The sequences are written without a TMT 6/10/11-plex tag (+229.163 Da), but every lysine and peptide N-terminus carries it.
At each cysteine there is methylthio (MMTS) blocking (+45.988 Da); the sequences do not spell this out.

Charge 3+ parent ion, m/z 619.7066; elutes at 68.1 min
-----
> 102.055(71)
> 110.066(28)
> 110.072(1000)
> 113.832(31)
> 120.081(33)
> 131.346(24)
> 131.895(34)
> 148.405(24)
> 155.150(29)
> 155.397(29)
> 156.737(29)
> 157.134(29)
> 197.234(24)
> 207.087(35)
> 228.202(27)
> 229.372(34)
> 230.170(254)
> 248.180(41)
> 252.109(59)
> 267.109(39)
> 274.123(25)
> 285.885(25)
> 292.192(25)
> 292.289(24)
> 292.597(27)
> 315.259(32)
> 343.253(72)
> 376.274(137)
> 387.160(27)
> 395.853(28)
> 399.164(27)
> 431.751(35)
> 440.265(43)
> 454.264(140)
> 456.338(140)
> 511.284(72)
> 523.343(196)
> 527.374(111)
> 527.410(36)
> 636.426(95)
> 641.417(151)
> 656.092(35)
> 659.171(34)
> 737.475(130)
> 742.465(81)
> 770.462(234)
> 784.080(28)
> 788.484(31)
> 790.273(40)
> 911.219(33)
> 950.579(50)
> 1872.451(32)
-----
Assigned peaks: 376.274 -> y1 +K, 523.343 -> y2 +F, 636.426 -> y3 +L, 737.475 -> y4 +T, 950.579 -> y6 +NV, 343.253 -> b1 +I, 456.338 -> b2 +L, 527.374 -> b3 +A, 641.417 -> b4 +N, 770.462 -> b5 +E, 454.264 -> b6 2+ +H, 511.284 -> b7 2+ +N, 315.259 -> a1, 742.465 -> a5, 252.109 -> int(HN), 267.109 -> int(EH), 102.055 -> immonium E, 110.072 -> immonium H, 120.081 -> immonium F, 230.170 -> tag ion
Likeliest peptide: ILANEHNVTLFK
Confidence: secure
PTMs: only the fixed ones | Calculated monoisotopic mass: 1856.0926 Da | Error: +2.9 ppm | Matched intensity: 76% | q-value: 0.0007 | From protein: Importin-5 (IPO5, G1SKP2) | Residues: 186-197 | Specificity: one end was not made by the enzyme

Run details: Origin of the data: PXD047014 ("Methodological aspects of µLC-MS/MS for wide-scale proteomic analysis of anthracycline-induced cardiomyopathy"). The sample was prepared from Oryctolagus cuniculus. Enzyme: trypsin. Which instrument and fragmentation? Q Exactive and HCD.